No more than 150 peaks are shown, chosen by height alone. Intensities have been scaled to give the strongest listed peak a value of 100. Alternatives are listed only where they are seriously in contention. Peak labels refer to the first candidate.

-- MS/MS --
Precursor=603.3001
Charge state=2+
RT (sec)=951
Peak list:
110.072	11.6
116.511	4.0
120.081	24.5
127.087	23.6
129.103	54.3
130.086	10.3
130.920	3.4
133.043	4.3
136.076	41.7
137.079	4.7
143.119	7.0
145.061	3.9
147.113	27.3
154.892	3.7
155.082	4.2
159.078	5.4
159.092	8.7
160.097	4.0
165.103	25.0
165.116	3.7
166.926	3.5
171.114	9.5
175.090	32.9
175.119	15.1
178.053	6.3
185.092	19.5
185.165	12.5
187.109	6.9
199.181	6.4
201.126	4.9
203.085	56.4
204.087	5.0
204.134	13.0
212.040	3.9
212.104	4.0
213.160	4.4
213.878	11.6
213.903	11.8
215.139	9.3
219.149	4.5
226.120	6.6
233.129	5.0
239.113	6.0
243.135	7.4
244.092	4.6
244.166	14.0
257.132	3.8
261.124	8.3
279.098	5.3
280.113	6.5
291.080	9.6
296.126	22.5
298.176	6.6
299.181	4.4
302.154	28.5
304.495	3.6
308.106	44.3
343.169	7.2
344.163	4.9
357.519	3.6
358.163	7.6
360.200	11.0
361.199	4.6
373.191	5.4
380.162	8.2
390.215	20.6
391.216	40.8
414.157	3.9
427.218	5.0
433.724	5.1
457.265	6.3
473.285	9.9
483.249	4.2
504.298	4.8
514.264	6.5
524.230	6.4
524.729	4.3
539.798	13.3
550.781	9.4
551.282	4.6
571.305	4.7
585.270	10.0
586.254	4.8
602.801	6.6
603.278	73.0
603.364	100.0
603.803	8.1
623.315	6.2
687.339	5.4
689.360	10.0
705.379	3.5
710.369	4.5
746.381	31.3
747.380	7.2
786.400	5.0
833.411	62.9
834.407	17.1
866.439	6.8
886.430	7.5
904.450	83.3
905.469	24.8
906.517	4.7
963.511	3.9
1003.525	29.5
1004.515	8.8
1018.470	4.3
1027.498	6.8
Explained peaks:
* 175.12 = y1 +R
* 360.20 = y3 +GQ
* 473.29 = y4 +L
* 689.36 = y6 +SE
* 746.38 = y7 +G
* 833.41 = y8 +S
* 904.45 = y9 +A
* 1003.53 = y10 +V
* 203.09 = b2 +AM
* 302.15 = b3 +V
* 373.19 = b4 +A
* 343.17 = y3-NH3
* 175.09 = a2
* 204.09 = b2 isotope
* 747.38 = y7 isotope
* 834.41 = y8 isotope
First choice: AMVASGSELGQR
Confidence: 0.99
Other contenders: -
Mods: none
Monoisotopic mass: 1204.5870 Da
Error: -1.1 ppm
Share of listed intensity explained: 29%
Bond coverage: 8 of 11
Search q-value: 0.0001
Source protein: Adenylate kinase 2, mitochondrial (ak2, Q1L8L9)
Neutral mass: 1204.586 Da

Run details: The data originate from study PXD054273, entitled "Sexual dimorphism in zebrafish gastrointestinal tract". The sample was prepared from Danio rerio. Experimental condition: material: gastrointestinal tract. Peptides were produced with trypsin as the protease. Spectra from Q Exactive HF, fragmentation method HCD.